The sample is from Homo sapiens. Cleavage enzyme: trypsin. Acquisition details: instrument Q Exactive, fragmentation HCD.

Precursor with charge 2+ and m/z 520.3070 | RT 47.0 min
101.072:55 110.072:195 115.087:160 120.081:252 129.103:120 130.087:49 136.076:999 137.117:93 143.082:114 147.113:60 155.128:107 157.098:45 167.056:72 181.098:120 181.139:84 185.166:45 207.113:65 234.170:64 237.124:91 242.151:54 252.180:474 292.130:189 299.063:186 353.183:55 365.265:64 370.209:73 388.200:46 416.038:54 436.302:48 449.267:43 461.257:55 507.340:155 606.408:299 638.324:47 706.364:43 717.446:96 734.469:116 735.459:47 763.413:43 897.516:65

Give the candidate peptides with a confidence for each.
AAYQVAALPK[Label:13C(6)15N(2)]
P(correct): 99%

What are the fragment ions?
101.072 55 imm Q
110.072 195 none
115.087 160 a2
120.081 252 none
129.103 120 none
130.087 49 none
136.076 999 imm Y
137.117 93 y1-H2O
143.082 114 b2
147.113 60 none
155.128 107 y1
157.098 45 none
167.056 72 none
181.098 120 none
181.139 84 none
185.166 45 none
207.113 65 none
234.170 64 y2-H2O
237.124 91 none
242.151 54 int(VAA)
252.180 474 y2
292.130 189 int(YQ)
299.063 186 none
353.183 55 none
365.265 64 y3
370.209 73 int(QVAA)
388.200 46 none
416.038 54 none
436.302 48 y4
449.267 43 y8^2
461.257 55 none
507.340 155 y5
606.408 299 y6
638.324 47 none
706.364 43 none
717.446 96 y7-NH3
734.469 116 y7
735.459 47 none
763.413 43 none
897.516 65 none

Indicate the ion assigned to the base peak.
The ion at m/z 136.076 is imm Y, corresponding to the immonium ion of tyrosine.

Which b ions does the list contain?
b2.